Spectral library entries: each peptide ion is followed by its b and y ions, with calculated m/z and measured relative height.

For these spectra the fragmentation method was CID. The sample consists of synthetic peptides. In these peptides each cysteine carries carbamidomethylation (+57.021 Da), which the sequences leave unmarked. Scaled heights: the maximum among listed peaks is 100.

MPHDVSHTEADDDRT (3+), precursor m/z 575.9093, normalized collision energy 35
- 229.101|5 b2
- 241.097|1 b4(2+)
- 276.167|15 y2
- 334.147|3 b6(2+)
- 346.646|1 y6(2+)
- 366.159|4 b3
- 391.194|60 y3
- 402.677|9 b7(2+)
- 411.167|2 y7(2+)
- 453.200|14 b8(2+)
- 461.691|16 y8(2+)
- 481.186|9 b4
- 506.221|15 y4
- 517.722|21 b9(2+)
- 530.221|11 y9(2+)
- 553.240|21 b10(2+)
- 573.737|1 y10(2+)
- 580.255|1 b5
- 610.754|4 b11(2+)
- 621.247|20 y5
- 623.271|16 y11(2+)
- 667.287|3 b6
- 668.267|44 b12(2+)
- 680.784|44 y12(2+)
- 692.285|44 y6
- 725.781|3 b13(2+)
- 749.314|100 y13(2+)
- 797.840|69 y14(2+)
- 804.346|14 b7
- 821.327|27 y7
- 905.393|2 b8
- 922.375|15 y8
- 1034.436|1 b9
- 1059.434|1 y9
- 1105.473|1 b10
- 1146.466|1 y10
- 1245.534|1 y11
- 1360.561|1 y12

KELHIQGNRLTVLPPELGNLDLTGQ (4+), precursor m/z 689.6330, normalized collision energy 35
- 204.098|4 y2
- 258.145|1 b2
- 269.489|1 b7(3+)
- 305.146|7 y3
- 311.190|1 b5(2+)
- 375.219|1 b6(2+)
- 397.232|1 b10(3+)
- 418.230|3 y4
- 460.751|1 b8(2+)
- 463.937|4 b12(3+)
- 501.632|50 b13(3+)
- 508.288|1 b4
- 533.257|7 y5
- 533.982|8 b14(3+)
- 538.802|1 b9(2+)
- 566.333|1 b15(3+)
- 595.344|1 b10(2+)
- 609.348|18 b16(3+)
- 621.372|1 b5
- 645.867|1 b11(2+)
- 646.341|3 y6
- 647.042|25 b17(3+)
- 695.402|7 b12(2+)
- 704.064|1 b19(3+)
- 749.430|1 b6
- 751.944|43 b13(2+)
- 760.384|3 y7
- 795.768|1 y22(3+)
- 800.470|4 b14(2+)
- 806.452|1 b7
- 833.462|1 y23(3+)
- 851.478|100 b23(3+)
- 870.485|17 b24(3+)
- 913.518|25 b16(2+)
- 918.515|1 y17(2+)
- 920.495|1 b8
- 930.489|3 y9
- 970.060|4 b17(2+)
- 998.571|2 b18(2+)
- 1055.592|3 b19(2+)
- 1059.532|1 y10
- 1068.076|1 y20(2+)
- 1076.596|1 b9
- 1112.134|1 b20(2+)
- 1124.618|1 y21(2+)
- 1156.584|1 y11
- 1169.647|3 b21(2+)
- 1193.148|1 y22(2+)
- 1226.190|1 b22(2+)
- 1249.690|1 y23(2+)
- 1253.637|7 y12
- 1276.713|1 b23(2+)
- 1366.721|1 y13
- 1389.796|1 b12
- 1502.880|1 b13

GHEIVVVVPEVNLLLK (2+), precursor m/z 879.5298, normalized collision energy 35
- 260.197|4 y2
- 324.130|8 b3
- 373.281|4 y3
- 417.248|1 b8(2+)
- 437.214|9 b4
- 465.774|1 b9(2+)
- 486.365|2 y4
- 530.295|1 b10(2+)
- 536.283|28 b5
- 562.358|1 y10(2+)
- 600.408|4 y5
- 635.351|38 b6
- 661.426|1 y12(2+)
- 693.393|1 b13(2+)
- 699.476|7 y6
- 734.420|54 b7
- 782.490|1 y14(2+)
- 806.477|4 b15(2+)
- 828.519|3 y7
- 833.488|78 b8
- 925.572|100 y8
- 930.541|1 b9
- 1024.640|58 y9
- 1059.583|3 b10
- 1123.708|46 y10
- 1158.652|24 b11
- 1222.777|43 y11
- 1272.695|1 b12
- 1321.845|19 y12
- 1385.779|3 b13
- 1434.929|7 y13
- 1498.863|5 b14
- 1563.972|3 y14
- 1611.947|3 b15